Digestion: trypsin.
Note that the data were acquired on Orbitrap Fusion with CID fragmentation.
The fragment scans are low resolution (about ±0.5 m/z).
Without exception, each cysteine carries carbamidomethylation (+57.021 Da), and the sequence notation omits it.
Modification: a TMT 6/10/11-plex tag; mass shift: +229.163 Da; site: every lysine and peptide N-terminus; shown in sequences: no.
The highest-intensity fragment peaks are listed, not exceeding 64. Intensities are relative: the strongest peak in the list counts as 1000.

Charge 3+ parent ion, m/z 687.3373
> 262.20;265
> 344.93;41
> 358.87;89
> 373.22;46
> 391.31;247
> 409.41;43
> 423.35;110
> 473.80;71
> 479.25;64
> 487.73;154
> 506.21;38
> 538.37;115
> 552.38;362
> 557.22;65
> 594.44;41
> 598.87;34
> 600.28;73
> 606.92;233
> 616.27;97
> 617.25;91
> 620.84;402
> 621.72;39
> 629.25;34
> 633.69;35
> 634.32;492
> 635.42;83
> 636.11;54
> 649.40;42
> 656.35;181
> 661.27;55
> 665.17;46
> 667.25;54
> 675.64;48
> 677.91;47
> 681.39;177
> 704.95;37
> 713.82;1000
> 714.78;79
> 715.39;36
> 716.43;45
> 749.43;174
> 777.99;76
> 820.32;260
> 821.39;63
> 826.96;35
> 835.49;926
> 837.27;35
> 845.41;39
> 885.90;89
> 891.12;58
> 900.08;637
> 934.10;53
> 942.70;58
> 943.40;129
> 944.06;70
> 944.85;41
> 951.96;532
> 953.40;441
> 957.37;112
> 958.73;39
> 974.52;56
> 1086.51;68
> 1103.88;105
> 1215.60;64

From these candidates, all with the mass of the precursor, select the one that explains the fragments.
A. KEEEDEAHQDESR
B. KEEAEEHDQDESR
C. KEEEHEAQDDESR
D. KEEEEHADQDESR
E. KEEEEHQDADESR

D = KEEEEHADQDESR.

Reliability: very high
Identified fragments: 262.20 is y2 | 358.87 is b2^2+ | 373.22 is y3-H2O | 391.31 is y3 | 423.35 is b3^2+ | 479.25 is y8^2+ | 487.73 is b4^2+ | 506.21 is y4 | 552.38 is b5^2+ | 616.27 is y5-H2O | 620.84 is b6^2+ | 634.32 is y5 | 635.42 is y5 isotope | 656.35 is b7^2+ | 681.39 is prec-H2O^3+ | 713.82 is b8^2+ | 716.43 is b2 | 749.43 is y6 | 777.99 is b9^2+ | 820.32 is y7 | 821.39 is y7 isotope | 835.49 is b10^2+ | 845.41 is b3 | 900.08 is b11^2+ | 943.40 is b12^2+ | 957.37 is y8 | 974.52 is b4 | 1086.51 is y9 | 1103.88 is b5 | 1215.60 is y10